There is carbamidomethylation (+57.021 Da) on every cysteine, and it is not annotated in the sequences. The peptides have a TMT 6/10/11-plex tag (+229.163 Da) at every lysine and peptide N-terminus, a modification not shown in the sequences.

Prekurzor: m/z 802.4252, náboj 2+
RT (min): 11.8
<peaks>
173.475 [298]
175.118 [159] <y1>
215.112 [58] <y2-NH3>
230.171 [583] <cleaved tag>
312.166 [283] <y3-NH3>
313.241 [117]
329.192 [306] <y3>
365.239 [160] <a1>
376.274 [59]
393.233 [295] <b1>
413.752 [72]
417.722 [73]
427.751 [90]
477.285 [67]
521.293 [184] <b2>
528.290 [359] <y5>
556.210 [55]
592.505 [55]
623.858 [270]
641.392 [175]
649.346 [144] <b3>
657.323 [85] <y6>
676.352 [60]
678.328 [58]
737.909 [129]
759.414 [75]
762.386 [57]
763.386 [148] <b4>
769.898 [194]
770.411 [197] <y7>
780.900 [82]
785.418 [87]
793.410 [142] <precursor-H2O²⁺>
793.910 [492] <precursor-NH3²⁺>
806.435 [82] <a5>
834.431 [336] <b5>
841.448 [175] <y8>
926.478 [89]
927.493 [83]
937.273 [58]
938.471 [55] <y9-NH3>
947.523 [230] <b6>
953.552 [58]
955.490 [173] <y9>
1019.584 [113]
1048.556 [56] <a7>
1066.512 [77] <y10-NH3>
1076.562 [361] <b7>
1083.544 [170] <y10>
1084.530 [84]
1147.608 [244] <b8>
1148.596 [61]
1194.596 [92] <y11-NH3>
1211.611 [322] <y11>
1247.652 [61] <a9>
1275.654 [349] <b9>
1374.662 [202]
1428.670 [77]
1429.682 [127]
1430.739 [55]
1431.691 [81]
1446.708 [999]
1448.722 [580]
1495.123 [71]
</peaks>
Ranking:
  YQQNALEAQPGR (confidence 99%)
PTMs: only the fixed ones
Elemental formula: C66[13C]4H111N20[15N]O22
Matched intensity: 57%
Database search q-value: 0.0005
From protein: DNA-directed RNA polymerase subunit (CHLRE_16g680900v5, A0A2K3CV27)
Location: 692-703
Organism: Chlamydomonas reinhardtii
Stretches of unproven order: P10-G11

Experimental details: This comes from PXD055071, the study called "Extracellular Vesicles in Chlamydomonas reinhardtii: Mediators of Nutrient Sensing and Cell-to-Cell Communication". Species: Chlamydomonas reinhardtii. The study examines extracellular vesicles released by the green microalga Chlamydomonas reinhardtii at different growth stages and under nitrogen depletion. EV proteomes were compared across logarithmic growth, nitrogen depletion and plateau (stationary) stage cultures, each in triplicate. Sample details: material: extracellular vesicles from culture medium. The proteins were cleaved with trypsin. Acquisition: HCD on Orbitrap Fusion.